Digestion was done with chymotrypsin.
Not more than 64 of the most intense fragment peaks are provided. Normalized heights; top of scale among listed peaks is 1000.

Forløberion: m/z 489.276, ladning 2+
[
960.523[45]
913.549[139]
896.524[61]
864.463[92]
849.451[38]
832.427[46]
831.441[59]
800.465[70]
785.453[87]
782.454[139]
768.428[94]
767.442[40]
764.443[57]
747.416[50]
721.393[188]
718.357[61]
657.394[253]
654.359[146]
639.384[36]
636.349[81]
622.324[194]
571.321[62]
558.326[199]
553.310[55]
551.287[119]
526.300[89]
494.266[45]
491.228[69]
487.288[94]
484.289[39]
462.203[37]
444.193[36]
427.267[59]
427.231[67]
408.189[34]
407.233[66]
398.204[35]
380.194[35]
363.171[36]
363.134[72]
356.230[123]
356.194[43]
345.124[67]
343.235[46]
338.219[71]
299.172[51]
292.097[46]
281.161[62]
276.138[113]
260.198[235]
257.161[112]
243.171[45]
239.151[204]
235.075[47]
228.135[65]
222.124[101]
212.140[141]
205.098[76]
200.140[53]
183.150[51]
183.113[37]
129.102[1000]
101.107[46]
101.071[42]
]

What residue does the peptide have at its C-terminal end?
Leucine or isoleucine (L/I).

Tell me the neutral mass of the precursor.
976.537 Da, where the mass equals 2 times (m/z − 1.00728).

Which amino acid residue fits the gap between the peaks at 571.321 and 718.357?
A difference of 147.036 is observed; it matches methionine (M) with oxidation, residue mass 147.035.

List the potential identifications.
KQVAGSM[Oxidation]KL
Certainty: 0.99
Could also be: none found

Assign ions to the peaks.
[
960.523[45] n/a
913.549[139] n/a
896.524[61] n/a
864.463[92] n/a
849.451[38] y8
832.427[46] y8-NH3
831.441[59] y8-H2O
800.465[70] n/a
785.453[87] y8-CH4SO
782.454[139] b8-CH4SO
768.428[94] n/a
767.442[40] n/a
764.443[57] n/a
747.416[50] n/a
721.393[188] y7
718.357[61] b7
657.394[253] y7-CH4SO
654.359[146] b7-CH4SO
639.384[36] n/a
636.349[81] n/a
622.324[194] y6
571.321[62] b6
558.326[199] y6-CH4SO
553.310[55] b6-H2O
551.287[119] y5
526.300[89] n/a
494.266[45] y4
491.228[69] n/a
487.288[94] y5-CH4SO
484.289[39] b5
462.203[37] n/a
444.193[36] n/a
427.267[59] b4
427.231[67] n/a
408.189[34] n/a
407.233[66] y3
398.204[35] n/a
380.194[35] n/a
363.171[36] int. SM[Oxidation]K
363.134[72] int. AGSM[Oxidation]
356.230[123] b3
356.194[43] int. QVAG
345.124[67] n/a
343.235[46] y3-CH4SO
338.219[71] b3-H2O
299.172[51] int. QVA
292.097[46] int. GSM[Oxidation]
281.161[62] n/a
276.138[113] n/a
260.198[235] y2
257.161[112] b2
243.171[45] y2-NH3
239.151[204] b2-H2O
235.075[47] n/a
228.135[65] int. VAG
222.124[101] n/a
212.140[141] n/a
205.098[76] n/a
200.140[53] n/a
183.150[51] n/a
183.113[37] n/a
129.102[1000] n/a
101.107[46] a1
101.071[42] Imm-Q
]

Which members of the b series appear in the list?
b2, b3, b4, b5, b6 and b7.

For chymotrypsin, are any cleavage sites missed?
Count: 0.

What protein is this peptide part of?
ATP synthase subunit alpha, mitochondrial (atp-1, Q9XXK1), residues 412 to 420.

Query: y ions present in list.
y2, y3, y4, y5, y6, y7 and y8.